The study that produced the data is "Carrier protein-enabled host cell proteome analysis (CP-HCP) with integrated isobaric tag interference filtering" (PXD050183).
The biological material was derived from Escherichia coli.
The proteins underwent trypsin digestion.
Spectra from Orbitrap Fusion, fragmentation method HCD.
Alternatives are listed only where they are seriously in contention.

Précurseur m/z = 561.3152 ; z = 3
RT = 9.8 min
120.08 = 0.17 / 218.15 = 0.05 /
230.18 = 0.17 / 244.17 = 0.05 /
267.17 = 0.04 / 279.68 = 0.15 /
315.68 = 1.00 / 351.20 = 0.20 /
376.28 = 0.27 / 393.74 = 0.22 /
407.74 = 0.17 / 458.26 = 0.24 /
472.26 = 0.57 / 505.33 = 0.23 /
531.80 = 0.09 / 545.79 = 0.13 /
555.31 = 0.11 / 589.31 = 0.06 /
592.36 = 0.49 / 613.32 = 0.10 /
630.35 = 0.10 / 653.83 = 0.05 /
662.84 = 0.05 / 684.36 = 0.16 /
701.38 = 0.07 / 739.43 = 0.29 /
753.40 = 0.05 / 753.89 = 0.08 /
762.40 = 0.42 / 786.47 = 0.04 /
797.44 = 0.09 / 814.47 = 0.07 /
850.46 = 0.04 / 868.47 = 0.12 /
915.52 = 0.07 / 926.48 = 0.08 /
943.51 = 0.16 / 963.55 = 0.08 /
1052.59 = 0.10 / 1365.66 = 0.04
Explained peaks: 376.28: y1, 505.33: y2, 592.36: y3, 739.43: y4, 868.47: y5, 1052.59: y7, 630.35: b3, 315.68: b3^2, 701.38: b4, 351.20: b4^2, 814.47: b5, 407.74: b5^2, 943.51: b6, 472.26: b6^2, 545.79: b7^2, 589.31: b8^2, 653.83: b9^2, 850.46: y5-18, 963.55: y6-18, 613.32: b3-17, 684.36: b4-17, 797.44: b5-17, 926.48: b6-17, 786.47: a5, 915.52: a6, 555.31: precursor-18^3, 120.08: imm(F)
Best hit: [TMT6plex]-REDALEFSEK[TMT6plex] - 99%
Mods: a TMT 6/10/11-plex tag on the N-terminus and a TMT 6/10/11-plex tag on K10 | Elemental formula: C68[13C]8H122N16[15N]2O24 | Calculated monoisotopic mass: 1680.9088 Da | Bonds covered: 7 of 9 | Protein match: 2-dehydro-3-deoxy-D-gluconate 5-dehydrogenase (kduD, P37769) | Position in protein: 98-107 | Species: Escherichia coli | Neutral mass: 1680.924 Da | Order not shown by the fragments: R1-D3